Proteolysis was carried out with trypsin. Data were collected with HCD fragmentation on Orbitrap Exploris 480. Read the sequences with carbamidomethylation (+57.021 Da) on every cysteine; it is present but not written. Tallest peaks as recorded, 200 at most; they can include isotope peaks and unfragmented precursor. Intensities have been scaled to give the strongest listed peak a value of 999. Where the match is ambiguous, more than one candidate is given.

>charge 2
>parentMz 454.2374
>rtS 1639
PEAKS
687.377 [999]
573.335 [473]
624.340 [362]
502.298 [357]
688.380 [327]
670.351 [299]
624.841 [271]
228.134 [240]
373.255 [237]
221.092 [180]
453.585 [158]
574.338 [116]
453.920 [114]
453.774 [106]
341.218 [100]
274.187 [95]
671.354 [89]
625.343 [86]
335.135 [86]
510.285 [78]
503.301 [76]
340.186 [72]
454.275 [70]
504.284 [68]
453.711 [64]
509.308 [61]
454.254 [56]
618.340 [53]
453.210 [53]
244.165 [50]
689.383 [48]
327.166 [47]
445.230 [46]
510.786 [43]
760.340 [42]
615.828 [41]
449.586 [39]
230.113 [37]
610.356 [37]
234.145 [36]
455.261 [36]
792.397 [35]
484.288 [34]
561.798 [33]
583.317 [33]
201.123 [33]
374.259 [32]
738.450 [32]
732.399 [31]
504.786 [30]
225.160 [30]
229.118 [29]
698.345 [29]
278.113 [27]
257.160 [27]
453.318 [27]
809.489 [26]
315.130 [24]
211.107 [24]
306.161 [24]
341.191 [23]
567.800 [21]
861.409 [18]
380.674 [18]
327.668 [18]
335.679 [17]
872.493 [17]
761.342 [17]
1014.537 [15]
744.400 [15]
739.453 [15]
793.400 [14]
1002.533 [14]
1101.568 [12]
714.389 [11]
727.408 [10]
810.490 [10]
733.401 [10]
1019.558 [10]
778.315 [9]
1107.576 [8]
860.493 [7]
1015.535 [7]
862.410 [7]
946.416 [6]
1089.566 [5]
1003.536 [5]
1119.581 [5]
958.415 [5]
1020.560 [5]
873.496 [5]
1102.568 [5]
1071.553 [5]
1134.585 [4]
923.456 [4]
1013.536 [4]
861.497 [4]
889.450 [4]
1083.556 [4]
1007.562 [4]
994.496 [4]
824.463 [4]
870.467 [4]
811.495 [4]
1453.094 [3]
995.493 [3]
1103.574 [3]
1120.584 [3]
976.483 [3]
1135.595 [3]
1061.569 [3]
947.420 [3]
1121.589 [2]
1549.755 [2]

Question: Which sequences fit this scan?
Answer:
1. GYNAEVVR | firm

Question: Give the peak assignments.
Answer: 201.123 int EV-CO, 211.107 int EV-H2O, 221.092 b2, 229.118 int EV, 257.160 y2-NH3, 274.187 y2, 278.113 int YN, 315.130 int NAE, 335.135 b3, 335.679 y6-NH3^2, 373.255 y3, 374.259 y3 iso1, 445.230 precursor-H2O^2, 484.288 y4-H2O, 502.298 y4, 503.301 y4 iso1, 573.335 y5, 574.338 y5 iso1, 670.351 y6-NH3, 671.354 y6-NH3 iso1, 687.377 y6, 688.380 y6 iso1, 689.383 y6 iso2

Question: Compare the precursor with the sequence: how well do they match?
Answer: The error is +4.8 ppm relative to the theoretical m/z of 454.2352.

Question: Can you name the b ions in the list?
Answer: b2 and b3.

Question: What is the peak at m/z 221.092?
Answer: Peak m/z 221.092 -> b2: the first 2 residues (GY), charge 1+.

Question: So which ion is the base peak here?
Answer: Peak at m/z 687.377, assigned y6: the last 6 residues (NAEVVR), charge 1+.